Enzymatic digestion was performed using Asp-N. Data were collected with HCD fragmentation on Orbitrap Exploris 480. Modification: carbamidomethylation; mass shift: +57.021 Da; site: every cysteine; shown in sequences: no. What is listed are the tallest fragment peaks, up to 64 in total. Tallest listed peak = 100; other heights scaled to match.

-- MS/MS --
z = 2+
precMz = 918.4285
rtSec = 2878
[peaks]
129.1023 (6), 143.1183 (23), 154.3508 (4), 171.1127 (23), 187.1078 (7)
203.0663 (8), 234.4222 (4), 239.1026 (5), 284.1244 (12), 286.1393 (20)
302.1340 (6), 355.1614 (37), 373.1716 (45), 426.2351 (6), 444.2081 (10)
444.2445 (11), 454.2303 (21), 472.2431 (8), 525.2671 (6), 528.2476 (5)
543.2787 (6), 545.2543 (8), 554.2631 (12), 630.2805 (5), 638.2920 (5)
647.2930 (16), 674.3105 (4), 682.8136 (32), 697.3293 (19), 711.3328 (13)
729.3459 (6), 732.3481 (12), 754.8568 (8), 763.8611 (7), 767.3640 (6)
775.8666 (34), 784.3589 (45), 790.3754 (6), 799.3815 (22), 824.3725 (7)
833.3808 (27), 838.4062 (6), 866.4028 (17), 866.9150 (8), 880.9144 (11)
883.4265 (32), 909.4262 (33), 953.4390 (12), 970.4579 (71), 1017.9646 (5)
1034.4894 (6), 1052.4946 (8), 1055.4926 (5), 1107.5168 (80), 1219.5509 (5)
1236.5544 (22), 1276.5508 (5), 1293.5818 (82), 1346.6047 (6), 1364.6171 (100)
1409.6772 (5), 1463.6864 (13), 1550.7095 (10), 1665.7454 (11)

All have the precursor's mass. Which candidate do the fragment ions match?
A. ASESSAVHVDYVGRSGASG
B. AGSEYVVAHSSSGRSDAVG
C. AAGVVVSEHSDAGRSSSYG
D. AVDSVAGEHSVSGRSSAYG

AVDSVAGEHSVSGRSSAYG, labeled D. b and y ions with a match: 1 for A, 1 for B, 5 for C and 30 for D.

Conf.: high, 99%
Fragment assignments: {"1364.6171": "y(14)", "1293.5818": "y(13)", "1107.5168": "y(11)", "970.4579": "y(10)", "373.1716": "b(4)", "784.3589": "y(8)", "355.1614": "b(4)-H2O", "775.8666": "y(16)^2+", "909.4262": "p-H2O^2+", "883.4265": "y(9)", "682.8136": "y(14)^2+", "833.3808": "y(17)^2+", "171.1127": "b(2)", "143.1183": "a(2)", "1236.5544": "y(12)", "799.3815": "b(17)^2+", "454.2303": "b(5)-H2O", "286.1393": "b(3)", "697.3293": "y(7)", "866.4028": "b(9)", "647.2930": "y(13)^2+", "1463.6864": "y(15)", "711.3328": "b(8)-H2O", "554.2631": "y(11)^2+", "284.1244": "int VDS-H2O", "732.3481": "y(15)^2+", "953.4390": "b(10)", "444.2445": "a(5)", "880.9144": "b(18)^2+", "1665.7454": "y(17)", "1550.7095": "y(16)", "1052.4946": "b(11)", "545.2543": "y(11)-H2O^2+", "472.2431": "b(5)", "754.8568": "b(16)-H2O^2+", "203.0663": "int DS", "824.3725": "y(17)-H2O^2+", "187.1078": "int SV", "763.8611": "b(16)^2+", "838.4062": "a(9)", "1346.6047": "y(14)-H2O", "1034.4894": "b(11)-H2O", "790.3754": "b(17)-H2O^2+", "543.2787": "b(6)", "729.3459": "b(8)", "525.2671": "b(6)-H2O", "302.1340": "int VDS", "239.1026": "y(2)", "638.2920": "y(13)-H2O^2+", "1276.5508": "y(13)-NH3"}